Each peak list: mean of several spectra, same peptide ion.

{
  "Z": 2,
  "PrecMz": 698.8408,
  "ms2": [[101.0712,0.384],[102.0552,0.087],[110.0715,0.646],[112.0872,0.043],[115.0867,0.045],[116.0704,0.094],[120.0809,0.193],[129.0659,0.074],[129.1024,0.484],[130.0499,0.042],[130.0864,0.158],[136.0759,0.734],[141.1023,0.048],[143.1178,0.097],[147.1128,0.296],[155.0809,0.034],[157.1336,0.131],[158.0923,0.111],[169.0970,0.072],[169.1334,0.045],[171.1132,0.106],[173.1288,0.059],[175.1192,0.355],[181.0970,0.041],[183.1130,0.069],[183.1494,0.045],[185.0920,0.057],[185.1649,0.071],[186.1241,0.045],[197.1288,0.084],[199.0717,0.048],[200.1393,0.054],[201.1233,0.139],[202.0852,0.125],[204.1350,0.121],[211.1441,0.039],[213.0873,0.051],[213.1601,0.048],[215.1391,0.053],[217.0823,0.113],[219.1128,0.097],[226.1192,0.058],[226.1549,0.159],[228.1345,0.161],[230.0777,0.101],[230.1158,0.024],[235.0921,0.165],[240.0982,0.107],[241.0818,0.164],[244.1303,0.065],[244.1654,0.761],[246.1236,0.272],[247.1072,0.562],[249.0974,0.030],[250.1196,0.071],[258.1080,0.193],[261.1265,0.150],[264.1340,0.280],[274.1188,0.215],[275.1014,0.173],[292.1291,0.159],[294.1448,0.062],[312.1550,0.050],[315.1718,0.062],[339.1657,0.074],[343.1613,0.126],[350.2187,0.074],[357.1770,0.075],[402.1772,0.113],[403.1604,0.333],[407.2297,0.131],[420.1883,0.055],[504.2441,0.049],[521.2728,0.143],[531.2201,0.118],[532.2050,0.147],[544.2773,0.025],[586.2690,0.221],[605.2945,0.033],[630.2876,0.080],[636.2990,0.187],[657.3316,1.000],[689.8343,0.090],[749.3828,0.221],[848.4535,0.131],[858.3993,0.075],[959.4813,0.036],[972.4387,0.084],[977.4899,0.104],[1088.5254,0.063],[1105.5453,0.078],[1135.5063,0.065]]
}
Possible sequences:
1. QYQEVIDNYPK (confidence 99%)
Mods: none
Elemental formula: C63H93N15O21
Calculated monoisotopic mass: 1395.6670 Da
Backbone bonds with an ion: 9 of 10
Peak annotations: {"a1": 101.0712, "Imm-E": 102.0552, "y1-H2O": 129.1024, "y1-NH3": 130.0864, "Imm-Y": 136.0759, "y1": 147.1128, "VI-CO internal": 185.1649, "DN-CO internal": 202.0852, "VI internal": 213.1601, "y2-H2O": 226.1549, "DN internal": 230.0777, "QE-CO internal": 230.1158, "QE-H2O internal": 240.0982, "y2": 244.1654, "QE internal": 258.1080, "YP internal": 261.1265, "a2": 264.1340, "b2-H2O": 274.1188, "b2-NH3": 275.1014, "b2": 292.1291, "QEV-H2O internal": 339.1657, "IDN internal": 343.1613, "QEV internal": 357.1770, "b3-H2O": 402.1772, "b3-NH3": 403.1604, "y3": 407.2297, "b3": 420.1883, "y4-NH3": 504.2441, "y4": 521.2728, "b4-H2O": 531.2201, "b4-NH3": 532.2050, "y9-H2O++": 544.2773, "b5-H2O": 630.2876, "y5": 636.2990, "p-H2O++": 689.8343, "y6": 749.3828, "y7": 848.4535, "b7-H2O": 858.3993, "y8-H2O": 959.4813, "b8-H2O": 972.4387, "y8": 977.4899, "y9-NH3": 1088.5254, "y9": 1105.5453, "b9-H2O": 1135.5063}

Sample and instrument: The biological material was derived from Escherichia coli. Fragmentation type: HCD.